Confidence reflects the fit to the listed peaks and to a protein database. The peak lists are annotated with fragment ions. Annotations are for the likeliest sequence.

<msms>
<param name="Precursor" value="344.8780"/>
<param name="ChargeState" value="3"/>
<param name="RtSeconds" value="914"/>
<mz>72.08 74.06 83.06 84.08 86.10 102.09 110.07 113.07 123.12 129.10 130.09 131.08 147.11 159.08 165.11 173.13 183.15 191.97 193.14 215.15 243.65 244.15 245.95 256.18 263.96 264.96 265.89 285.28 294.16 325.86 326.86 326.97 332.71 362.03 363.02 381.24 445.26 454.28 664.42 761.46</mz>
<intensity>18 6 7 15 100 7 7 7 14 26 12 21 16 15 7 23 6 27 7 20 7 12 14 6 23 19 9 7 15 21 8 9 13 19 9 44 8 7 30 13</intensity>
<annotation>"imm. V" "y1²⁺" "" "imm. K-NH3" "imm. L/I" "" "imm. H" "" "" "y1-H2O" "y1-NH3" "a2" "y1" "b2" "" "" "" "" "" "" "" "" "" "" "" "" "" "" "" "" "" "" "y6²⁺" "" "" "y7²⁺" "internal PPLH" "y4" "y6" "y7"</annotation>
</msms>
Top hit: ASLPPLHVAK
Probability correct: 0.99
Also possible: none
Mods: none; Calculated mass: 1031.6128 Da; Error: -0.6 ppm; Species: Homo sapiens

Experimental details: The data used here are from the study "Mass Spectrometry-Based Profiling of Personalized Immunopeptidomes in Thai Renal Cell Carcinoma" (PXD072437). The material is from Homo sapiens. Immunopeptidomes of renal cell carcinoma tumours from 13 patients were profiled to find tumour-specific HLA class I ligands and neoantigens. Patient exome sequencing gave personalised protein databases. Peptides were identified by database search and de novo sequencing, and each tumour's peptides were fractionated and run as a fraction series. The sample: material: kidney tumour tissue; clinical group: renal cell carcinoma; extract: HLA class I immunopeptides (W6/32 immunoprecipitation); fraction: 1. No enzymatic digestion preceded the measurement of these peptides. Analysis was carried out on Q Exactive HF.